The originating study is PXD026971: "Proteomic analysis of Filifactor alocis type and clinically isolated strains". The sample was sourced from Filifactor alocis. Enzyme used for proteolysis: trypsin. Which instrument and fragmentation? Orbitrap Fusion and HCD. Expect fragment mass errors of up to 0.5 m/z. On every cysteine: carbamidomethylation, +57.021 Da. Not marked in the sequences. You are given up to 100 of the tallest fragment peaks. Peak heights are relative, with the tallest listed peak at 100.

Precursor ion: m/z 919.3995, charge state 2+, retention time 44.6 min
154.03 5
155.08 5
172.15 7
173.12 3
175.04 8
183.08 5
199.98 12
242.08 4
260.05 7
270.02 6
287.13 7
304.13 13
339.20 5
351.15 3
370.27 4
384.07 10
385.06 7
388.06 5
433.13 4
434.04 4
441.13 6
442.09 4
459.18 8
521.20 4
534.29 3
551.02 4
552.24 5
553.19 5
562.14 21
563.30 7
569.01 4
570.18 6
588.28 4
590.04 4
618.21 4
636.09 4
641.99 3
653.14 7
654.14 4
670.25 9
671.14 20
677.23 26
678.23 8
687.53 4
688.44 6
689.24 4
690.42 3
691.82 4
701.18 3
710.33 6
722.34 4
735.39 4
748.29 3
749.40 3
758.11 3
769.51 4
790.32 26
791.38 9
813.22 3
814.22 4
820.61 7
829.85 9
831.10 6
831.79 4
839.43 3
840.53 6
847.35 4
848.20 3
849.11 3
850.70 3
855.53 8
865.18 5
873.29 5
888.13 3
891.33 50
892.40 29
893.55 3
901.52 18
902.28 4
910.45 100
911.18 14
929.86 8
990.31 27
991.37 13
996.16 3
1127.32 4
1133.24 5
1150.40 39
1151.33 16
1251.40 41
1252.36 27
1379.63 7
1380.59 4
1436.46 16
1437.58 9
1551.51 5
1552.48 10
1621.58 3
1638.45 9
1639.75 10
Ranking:
1. QASDGQSCITLDEEER (99%)
Mods: only the fixed ones; Chemical formula: C71H116N22O33S; Backbone bonds with an ion: 12 of 15; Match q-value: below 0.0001; Observed mass: 1836.784 Da; Order taken from the database: Q1-A2, S7-I9
Peak assignments: 172.15: a2, 175.04: y1, 183.08: b2-NH3, 199.98: b2, 270.02: b3-NH3, 304.13: y2, 384.07: b4-H2O, 433.13: y3, 441.13: b5-H2O, 459.18: b5, 562.14: y4, 563.30: y4 iso1, 569.01: b6-H2O, 570.18: b6-NH3, 677.23: y5, 678.23: y5 iso1, 790.32: y6, 791.38: y6 iso1, 873.29: y7-H2O, 891.33: y7, 892.40: y7 iso1, 910.45: p-H2O(2+), 911.18: p-NH3(2+), 1251.40: y10, 1252.36: y10 iso1, 1379.63: y11, 1380.59: y11 iso1, 1436.46: y12, 1437.58: y12 iso1, 1551.51: y13, 1621.58: y14-NH3, 1638.45: y14